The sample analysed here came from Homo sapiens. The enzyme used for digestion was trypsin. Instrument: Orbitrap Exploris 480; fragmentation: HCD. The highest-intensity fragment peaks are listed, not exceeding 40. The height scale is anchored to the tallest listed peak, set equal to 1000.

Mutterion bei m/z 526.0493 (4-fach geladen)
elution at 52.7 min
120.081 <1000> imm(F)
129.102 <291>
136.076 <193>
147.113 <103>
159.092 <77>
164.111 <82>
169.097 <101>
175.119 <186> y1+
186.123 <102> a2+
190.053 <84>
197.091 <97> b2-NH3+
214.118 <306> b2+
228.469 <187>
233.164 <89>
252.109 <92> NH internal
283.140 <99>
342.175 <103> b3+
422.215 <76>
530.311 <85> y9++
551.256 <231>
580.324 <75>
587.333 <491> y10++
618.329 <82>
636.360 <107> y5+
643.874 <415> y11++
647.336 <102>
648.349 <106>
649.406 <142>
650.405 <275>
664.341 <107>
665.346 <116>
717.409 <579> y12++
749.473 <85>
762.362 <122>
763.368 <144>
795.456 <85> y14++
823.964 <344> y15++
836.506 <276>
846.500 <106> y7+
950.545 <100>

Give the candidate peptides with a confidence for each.
* VNQLGGVFINGRPLPNHIR (0.99)

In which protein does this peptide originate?
Paired box protein Pax-3 (PAX3, P23760), residues 38 to 56 (shared; other genes: 1).

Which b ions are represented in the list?
b2 and b3.

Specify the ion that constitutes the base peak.
Identity of m/z 120.081: imm(F) - the immonium ion of phenylalanine.